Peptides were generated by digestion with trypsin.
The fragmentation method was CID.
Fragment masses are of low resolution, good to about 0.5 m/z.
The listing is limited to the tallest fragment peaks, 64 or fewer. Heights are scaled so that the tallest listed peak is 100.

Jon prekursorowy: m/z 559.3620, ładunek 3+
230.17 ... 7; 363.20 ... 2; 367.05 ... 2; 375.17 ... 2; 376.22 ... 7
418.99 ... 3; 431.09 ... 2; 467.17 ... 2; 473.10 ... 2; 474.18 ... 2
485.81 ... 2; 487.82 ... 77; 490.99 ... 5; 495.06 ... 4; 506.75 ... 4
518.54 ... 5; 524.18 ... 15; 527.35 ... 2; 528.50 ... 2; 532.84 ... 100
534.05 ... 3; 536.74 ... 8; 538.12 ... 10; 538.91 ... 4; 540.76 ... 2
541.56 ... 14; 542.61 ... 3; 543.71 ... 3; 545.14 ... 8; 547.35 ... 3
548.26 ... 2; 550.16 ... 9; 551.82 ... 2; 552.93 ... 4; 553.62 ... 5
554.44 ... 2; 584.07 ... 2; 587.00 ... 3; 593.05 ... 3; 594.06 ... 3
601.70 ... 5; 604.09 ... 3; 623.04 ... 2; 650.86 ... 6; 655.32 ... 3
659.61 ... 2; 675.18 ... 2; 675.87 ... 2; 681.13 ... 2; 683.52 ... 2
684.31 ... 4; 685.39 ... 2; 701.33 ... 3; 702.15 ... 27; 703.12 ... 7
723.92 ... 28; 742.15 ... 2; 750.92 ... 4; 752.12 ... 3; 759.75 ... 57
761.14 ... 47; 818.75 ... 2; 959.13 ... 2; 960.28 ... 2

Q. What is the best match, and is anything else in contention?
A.
1) (+229.16)-PFLDIQK(+229.16)K(+229.16) 99%

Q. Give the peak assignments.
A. y(1) at 376.22; y(4)++ at 487.82; y(5)++ at 545.14; b(2) at 474.18; b(4) at 702.15; b(7)++ at 650.86; y(5)-H2O++ or y(5)-NH3++ at 536.74; b(4) isotope at 703.12

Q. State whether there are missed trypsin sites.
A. No cut occurred after K7, so the count is 1.

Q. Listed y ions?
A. y1, y4 and y5.

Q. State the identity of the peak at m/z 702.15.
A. m/z 702.15 is due to b(4), that is, the first 4 residues (PFLD), charge 1+.